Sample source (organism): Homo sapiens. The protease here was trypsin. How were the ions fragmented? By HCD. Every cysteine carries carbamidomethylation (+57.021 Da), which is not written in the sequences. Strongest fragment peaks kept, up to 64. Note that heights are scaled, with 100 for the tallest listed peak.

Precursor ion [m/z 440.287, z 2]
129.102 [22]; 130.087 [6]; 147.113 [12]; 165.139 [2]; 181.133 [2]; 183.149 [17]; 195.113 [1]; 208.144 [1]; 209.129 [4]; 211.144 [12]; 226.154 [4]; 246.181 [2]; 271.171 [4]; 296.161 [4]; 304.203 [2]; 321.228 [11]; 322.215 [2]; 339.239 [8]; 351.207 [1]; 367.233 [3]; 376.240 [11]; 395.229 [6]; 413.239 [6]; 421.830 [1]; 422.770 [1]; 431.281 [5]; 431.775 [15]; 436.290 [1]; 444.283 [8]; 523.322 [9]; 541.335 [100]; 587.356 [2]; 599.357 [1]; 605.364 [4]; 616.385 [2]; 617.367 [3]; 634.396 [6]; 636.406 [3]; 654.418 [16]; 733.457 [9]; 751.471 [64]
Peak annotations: 129.102 = y1-H2O, 130.087 = y1-NH3, 147.113 = y1, 183.149 = int. PL-CO, 195.113 = int. PP, 208.144 = b2-H2O, 209.129 = b2-NH3, 211.144 = int. PL, 226.154 = b2, 246.181 = y2, 271.171 = y5²⁺, 296.161 = int. PPT, 321.228 = b3-H2O, 322.215 = b3-NH3, 339.239 = b3, 367.233 = b7²⁺, 376.240 = y7²⁺, 395.229 = int. PPTV, 431.281 = parent-H2O²⁺, 431.775 = parent-NH3²⁺, 436.290 = b4, 444.283 = y4, 523.322 = y5-H2O, 541.335 = y5, 605.364 = int. PLPPTV, 616.385 = b6-H2O, 617.367 = b6-NH3, 634.396 = b6, 636.406 = y6-H2O, 654.418 = y6, 733.457 = b7, 751.471 = y7
Candidate sequences: {"KPLPPTVK": 0.99}
Modified residues: none
Chemical formula: C42H74N10O10
Monoisotopic mass: 878.5589 Da
Source protein: RNA-binding protein 6 (RBM6, P78332)
Residues: 880-887
Taxon: Homo sapiens
Measured neutral mass: 878.559 Da
Residues the ladder does not order: P5-T6